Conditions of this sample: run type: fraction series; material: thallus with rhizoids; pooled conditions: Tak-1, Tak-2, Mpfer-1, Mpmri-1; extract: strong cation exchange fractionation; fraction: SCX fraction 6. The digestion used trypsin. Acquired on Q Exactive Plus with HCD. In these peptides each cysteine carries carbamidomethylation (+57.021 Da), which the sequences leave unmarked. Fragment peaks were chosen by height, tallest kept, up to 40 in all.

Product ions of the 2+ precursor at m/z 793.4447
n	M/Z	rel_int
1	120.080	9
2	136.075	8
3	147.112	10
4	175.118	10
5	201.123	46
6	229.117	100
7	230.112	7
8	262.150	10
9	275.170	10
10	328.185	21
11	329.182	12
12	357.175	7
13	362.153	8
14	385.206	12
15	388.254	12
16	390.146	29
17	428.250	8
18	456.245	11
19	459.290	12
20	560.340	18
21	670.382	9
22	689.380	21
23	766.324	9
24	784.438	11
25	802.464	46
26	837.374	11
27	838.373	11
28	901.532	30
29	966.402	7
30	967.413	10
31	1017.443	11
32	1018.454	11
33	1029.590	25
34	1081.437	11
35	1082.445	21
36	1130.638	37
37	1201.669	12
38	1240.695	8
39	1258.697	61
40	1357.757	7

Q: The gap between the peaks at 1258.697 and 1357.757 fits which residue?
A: Difference 99.060, in line with valine (V) (residue mass 99.068).

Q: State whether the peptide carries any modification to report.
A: None.

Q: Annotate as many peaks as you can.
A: 147.112 -> y1, 201.123 -> a2, 229.117 -> b2, 230.112 -> int TQ, 275.170 -> y2, 328.185 -> b3, 329.182 -> int TQV, 385.206 -> b4, 388.254 -> y3, 428.250 -> a5, 456.245 -> b5, 459.290 -> y4, 560.340 -> y5, 670.382 -> y13-H2O^2+, 689.380 -> y6, 784.438 -> precursor-H2O^2+, 802.464 -> y7, 901.532 -> y8, 1029.590 -> y9, 1130.638 -> y10, 1201.669 -> y11, 1240.695 -> y12-H2O, 1258.697 -> y12, 1357.757 -> y13

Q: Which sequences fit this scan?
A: DLVGATQVLETALQK - 99%

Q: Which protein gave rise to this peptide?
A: Uncharacterized protein (AXG93_4735s1000, A0A176WPB7), residues 541 to 555 (other genes whose proteins hold it: 1).